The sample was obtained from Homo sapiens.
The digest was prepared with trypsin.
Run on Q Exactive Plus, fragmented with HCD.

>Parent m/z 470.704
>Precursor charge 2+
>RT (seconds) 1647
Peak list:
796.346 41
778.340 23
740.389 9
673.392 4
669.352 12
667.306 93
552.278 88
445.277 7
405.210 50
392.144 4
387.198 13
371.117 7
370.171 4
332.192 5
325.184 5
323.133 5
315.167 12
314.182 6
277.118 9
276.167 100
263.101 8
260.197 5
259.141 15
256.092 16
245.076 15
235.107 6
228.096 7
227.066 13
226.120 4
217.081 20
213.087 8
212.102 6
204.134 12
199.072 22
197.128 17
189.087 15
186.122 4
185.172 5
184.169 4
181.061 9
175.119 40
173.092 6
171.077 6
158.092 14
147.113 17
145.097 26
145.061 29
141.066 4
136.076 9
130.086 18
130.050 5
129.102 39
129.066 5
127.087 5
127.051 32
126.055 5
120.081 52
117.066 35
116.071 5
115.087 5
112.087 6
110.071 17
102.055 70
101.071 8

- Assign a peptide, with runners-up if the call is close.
  1. GSEDFETR (firm, 99%)

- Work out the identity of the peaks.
  276.167 [y(2)], 667.306 [y(5)], 552.278 [y(4)], 102.055 [Imm-E], 120.081 [Imm-F], 405.210 [y(3)], 796.346 [y(6)], 175.119 [y(1)], 117.066 [a(2)], 127.051 [b(2)-18], 145.061 [b(2)], 778.340 [y(6)-18], 199.072 [internal-SE-18], 217.081 [internal-SE], 256.092 [b(3)-18], 259.141 [y(2)-17], 189.087 [internal-SE-28], 245.076 [internal-ED], 158.092 [y(1)-17], 227.066 [internal-ED-18], 387.198 [y(3)-18], 277.118 [internal-FE], 263.101 [internal-DF], 371.117 [b(4)-18], 235.107 [internal-DF-28], 112.087 [Imm-R-17], 392.144 [internal-EDF]

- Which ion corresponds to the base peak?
  The ion observed at m/z 276.167 is y(2). It represents the last 2 residues (TR), charge 1+.